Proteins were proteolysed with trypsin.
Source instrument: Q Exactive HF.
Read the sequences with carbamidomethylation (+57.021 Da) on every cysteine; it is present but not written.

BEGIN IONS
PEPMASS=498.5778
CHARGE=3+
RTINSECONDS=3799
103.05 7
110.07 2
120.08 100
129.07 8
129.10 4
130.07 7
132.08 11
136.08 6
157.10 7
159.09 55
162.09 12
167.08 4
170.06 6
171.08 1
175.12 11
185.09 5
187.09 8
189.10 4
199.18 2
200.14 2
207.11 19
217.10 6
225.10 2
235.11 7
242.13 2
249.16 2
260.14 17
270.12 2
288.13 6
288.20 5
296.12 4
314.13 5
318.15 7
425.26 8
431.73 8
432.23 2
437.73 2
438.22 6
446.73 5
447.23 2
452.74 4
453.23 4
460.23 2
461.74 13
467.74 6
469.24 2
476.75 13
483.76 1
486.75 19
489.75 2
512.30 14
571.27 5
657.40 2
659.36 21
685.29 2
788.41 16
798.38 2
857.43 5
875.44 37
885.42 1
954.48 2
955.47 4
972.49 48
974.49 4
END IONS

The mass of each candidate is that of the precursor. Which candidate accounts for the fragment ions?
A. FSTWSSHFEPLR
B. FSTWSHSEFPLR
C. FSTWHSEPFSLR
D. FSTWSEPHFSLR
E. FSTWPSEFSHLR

E, namely FSTWPSEFSHLR. Count the b and y ions that match: 5 for A, 5 for B, 5 for C, 6 for D and 11 for E.

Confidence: 99%
Fragment ions:
120.08 Imm-F
159.09 Imm-W
972.49 y(8)
875.44 y(7)
659.36 y(5)
486.75 y(8)++
207.11 a(2)
260.14 internal-TW-CO
788.41 y(6)
512.30 y(4)
175.12 y(1)
425.26 y(3)
318.15 b(3)-H2O
157.10 internal-PS-CO
235.11 b(2)
438.22 y(7)++
288.13 internal-TW
217.10 b(2)-H2O
185.09 internal-PS
314.13 internal-PSE
571.27 y(9)-NH3++
288.20 y(2)
857.43 y(7)-H2O
296.12 internal-PSE-H2O
955.47 y(8)-NH3
167.08 internal-PS-H2O
270.12 internal-TW-H2O
954.48 y(8)-H2O
110.07 Imm-H
685.29 internal-PSEFSH